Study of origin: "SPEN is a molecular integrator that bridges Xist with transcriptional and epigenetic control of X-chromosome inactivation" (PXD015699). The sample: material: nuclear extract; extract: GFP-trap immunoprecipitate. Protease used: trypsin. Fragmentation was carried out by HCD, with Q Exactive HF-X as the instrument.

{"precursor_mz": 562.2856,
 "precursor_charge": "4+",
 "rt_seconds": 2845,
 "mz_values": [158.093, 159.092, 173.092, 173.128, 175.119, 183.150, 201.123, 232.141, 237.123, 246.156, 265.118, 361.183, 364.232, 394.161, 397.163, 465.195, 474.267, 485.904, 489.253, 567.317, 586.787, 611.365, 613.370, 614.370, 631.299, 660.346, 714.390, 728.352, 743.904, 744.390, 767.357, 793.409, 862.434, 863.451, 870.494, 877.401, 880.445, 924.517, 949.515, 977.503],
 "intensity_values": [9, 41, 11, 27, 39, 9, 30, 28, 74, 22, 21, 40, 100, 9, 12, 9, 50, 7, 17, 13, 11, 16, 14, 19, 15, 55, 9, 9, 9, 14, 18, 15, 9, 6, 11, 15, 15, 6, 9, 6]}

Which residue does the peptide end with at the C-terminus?
R, that is, arginine.

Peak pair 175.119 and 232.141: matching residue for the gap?
They sit 57.022 apart, and that matches glycine (G) (residue mass 57.021).

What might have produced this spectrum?
TYEAIAKHNEVQTTWLEGR
P(correct): 99%

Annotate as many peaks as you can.
y1-NH3 (158.09), immonium W (159.09), y1 (175.12), y2 (232.14), a2 (237.12), b2 (265.12), y3 (361.18), b3 (394.16), b4 (465.20), y4 (474.27), y5 (660.35), y7 (862.43)